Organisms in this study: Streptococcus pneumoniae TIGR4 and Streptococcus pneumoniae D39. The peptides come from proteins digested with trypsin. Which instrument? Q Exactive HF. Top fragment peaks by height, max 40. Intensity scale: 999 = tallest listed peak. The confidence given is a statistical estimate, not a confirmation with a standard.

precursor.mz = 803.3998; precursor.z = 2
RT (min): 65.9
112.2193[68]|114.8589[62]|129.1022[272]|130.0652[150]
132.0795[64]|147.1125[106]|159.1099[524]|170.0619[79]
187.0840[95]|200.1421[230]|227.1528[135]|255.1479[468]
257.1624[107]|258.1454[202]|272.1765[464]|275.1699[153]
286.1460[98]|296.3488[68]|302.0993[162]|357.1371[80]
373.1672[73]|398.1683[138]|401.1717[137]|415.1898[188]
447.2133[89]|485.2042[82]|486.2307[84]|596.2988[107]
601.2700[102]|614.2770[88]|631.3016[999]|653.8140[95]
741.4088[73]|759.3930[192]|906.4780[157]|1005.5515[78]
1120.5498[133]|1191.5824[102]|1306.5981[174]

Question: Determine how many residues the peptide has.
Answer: Its length is 14 residues.

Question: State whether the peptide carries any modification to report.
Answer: Modifications to report: none.

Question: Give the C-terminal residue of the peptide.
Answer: Lysine, i.e. K.

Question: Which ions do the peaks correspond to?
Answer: 147.1125 -> y_1 | 275.1699 -> y_2 | 447.2133 -> y_4 | 631.3016 -> y_6 | 759.3930 -> y_7 | 906.4780 -> y_8 | 1005.5515 -> y_9 | 1120.5498 -> y_10 | 1191.5824 -> y_11 | 596.2988 -> y_11(2+) | 1306.5981 -> y_12 | 653.8140 -> y_12(2+) | 415.1898 -> b_3 | 486.2307 -> b_4 | 601.2700 -> b_5 | 129.1022 -> y_1-H2O | 258.1454 -> y_2-NH3 | 373.1672 -> y_3-NH3 | 614.2770 -> y_6-NH3 | 272.1765 -> a_2 | 357.1371 -> int(PSGD)

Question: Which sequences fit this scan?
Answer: WLDADVFKPSGDQK
Chance of being right: 0.99

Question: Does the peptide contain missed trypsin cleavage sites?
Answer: No missed cleavages.

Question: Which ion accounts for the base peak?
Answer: At m/z 631.3016: y_6, corresponding to the last 6 residues (PSGDQK), charge 1+.